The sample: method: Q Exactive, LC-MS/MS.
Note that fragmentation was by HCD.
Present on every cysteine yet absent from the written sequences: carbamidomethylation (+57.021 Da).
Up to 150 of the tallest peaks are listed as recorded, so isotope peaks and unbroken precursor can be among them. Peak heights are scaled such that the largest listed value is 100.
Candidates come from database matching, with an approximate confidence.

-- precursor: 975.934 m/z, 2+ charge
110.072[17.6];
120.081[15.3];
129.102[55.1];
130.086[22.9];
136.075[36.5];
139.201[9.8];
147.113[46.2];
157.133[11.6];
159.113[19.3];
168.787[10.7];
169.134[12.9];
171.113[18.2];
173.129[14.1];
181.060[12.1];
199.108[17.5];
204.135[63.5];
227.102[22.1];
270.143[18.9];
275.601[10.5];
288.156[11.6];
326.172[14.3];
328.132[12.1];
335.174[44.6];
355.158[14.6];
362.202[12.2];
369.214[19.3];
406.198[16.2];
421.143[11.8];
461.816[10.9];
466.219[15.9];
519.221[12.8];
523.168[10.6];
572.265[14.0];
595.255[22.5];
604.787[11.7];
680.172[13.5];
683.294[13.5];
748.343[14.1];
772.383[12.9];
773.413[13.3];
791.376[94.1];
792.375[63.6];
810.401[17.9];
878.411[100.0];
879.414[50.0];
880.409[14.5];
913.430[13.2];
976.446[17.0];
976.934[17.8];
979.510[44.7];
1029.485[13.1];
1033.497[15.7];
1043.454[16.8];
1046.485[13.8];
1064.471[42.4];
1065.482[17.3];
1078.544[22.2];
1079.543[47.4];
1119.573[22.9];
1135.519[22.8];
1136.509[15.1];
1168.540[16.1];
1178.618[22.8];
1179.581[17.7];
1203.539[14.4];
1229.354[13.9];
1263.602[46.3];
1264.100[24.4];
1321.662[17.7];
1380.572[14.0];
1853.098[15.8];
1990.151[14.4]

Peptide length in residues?
The peptide has 18 residues.

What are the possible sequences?
LGTGQDEDAWSPVEMMGK
Confidence: almost certain

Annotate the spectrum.
y1-H2O	129.102
y1-NH3	130.086
y1	147.113
b2	171.113
y2	204.135
PVE internal	326.172
y3	335.174
y4	466.219
b6	572.265
y5	595.255
b7-H2O	683.294
y7	791.376
y7 iso1	792.375
y8	878.411
y8 iso1	879.414
y9-H2O	1046.485
y9	1064.471
y9 iso1	1065.482
y10	1135.519

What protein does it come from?
Regulator of chromosome condensation (RCC1, P18754), residues 377 to 394.

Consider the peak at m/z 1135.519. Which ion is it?
m/z 1135.519 corresponds to y10, i.e. the last 10 residues (AWSPVEMMGK), charge 1+.

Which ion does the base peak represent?
That's y8 at m/z 878.411, in other words the last 8 residues (SPVEMMGK), charge 1+.

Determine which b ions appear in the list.
b2 and b6.